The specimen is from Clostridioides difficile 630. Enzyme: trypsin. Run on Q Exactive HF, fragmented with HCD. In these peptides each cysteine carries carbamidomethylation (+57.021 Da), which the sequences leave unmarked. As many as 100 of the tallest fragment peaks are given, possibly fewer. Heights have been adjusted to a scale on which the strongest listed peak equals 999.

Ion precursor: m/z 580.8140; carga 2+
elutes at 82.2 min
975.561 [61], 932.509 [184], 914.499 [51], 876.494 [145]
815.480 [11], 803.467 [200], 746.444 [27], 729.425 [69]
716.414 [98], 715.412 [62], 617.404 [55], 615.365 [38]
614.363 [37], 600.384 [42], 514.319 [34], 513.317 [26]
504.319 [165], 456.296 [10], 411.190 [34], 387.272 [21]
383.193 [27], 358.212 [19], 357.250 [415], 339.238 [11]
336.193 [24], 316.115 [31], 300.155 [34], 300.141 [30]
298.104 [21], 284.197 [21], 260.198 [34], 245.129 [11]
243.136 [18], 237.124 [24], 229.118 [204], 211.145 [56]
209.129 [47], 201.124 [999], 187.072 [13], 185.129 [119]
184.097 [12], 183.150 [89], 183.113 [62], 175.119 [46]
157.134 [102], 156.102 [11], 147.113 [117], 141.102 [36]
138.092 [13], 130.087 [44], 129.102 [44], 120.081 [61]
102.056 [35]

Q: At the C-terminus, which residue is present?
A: Lysine, K.

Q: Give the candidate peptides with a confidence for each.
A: DLEGEIFPIK
Reliability: very strong, 99%

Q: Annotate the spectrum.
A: 102.056 [Imm-E] | 120.081 [Imm-F] | 129.102 [y1-H2O+] | 130.087 [y1-NH3+] | 147.113 [y1+] | 183.150 [int PI-CO] | 187.072 [int EG] | 201.124 [a2+] | 211.145 [int PI] | 229.118 [b2+] | 243.136 [int LE] | 245.129 [int FP] | 260.198 [y2+] | 298.104 [int EGE-H2O] | 300.155 [int LEG] | 316.115 [int EGE] | 339.238 [y3-H2O+] | 357.250 [y3+] | 358.212 [int IFP] | 504.319 [y4+] | 617.404 [y5+] | 729.425 [y6-NH3+] | 746.444 [y6+] | 803.467 [y7+] | 914.499 [y8-H2O+] | 932.509 [y8+]
Probable second peptide in the scan: ALVFENVLVR (2+, m/z 580.35): 175.119 [y1+] | 185.129 [b2+] | 284.197 [b3+] | 387.272 [y3+] | 600.384 [y5+] | 876.494 [y7+] | 975.561 [y8+]